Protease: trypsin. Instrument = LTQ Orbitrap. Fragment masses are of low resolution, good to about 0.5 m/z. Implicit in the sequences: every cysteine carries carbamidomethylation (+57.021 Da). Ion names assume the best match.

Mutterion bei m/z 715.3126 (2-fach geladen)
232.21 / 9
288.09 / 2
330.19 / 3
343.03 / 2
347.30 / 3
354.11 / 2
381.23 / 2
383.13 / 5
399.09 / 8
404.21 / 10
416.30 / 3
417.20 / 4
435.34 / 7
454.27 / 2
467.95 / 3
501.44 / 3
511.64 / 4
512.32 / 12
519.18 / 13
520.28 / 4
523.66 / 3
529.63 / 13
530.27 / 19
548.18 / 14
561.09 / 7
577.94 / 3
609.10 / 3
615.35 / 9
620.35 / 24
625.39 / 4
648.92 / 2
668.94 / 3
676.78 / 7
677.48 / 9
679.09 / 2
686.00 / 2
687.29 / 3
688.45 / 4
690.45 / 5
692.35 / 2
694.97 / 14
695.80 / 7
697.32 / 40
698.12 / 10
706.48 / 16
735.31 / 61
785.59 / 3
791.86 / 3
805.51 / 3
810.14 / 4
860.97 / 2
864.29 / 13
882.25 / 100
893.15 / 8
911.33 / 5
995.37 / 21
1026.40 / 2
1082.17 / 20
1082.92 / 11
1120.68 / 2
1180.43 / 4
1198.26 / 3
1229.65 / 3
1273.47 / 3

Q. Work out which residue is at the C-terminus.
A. The residue is arginine (R).

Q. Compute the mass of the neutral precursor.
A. M = (m/z − 1.00728) × 2 = 1428.611 Da.

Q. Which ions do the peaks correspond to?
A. y2 232.21 | y3 347.30 | y4 404.21 | b4-H2O 417.20 | b4 435.34 | y5 519.18 | b5-H2O 530.27 | b5 548.18 | y11(2+) 615.35 | y6 620.35 | b6-H2O 677.48 | precursor-H2O(2+) 706.48 | y7 735.31 | y8-H2O 864.29 | y8 882.25 | b8 911.33 | y9 995.37 | b9 1026.40 | b11-H2O 1180.43 | y11 1229.65

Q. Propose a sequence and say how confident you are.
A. EAFSLFDTDGDGR, 0.99

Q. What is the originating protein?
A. Probable calcium-binding protein CML7 (CML7, Q84VG0), residues 16 to 28.

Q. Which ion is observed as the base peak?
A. The peak at m/z 882.25 is the ion y8, which here means the last 8 residues (FDTDGDGR), charge 1+.

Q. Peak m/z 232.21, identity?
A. Ion y2 is the peak at m/z 232.21: the last 2 residues (GR), charge 1+.

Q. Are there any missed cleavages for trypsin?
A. The peptide contains none.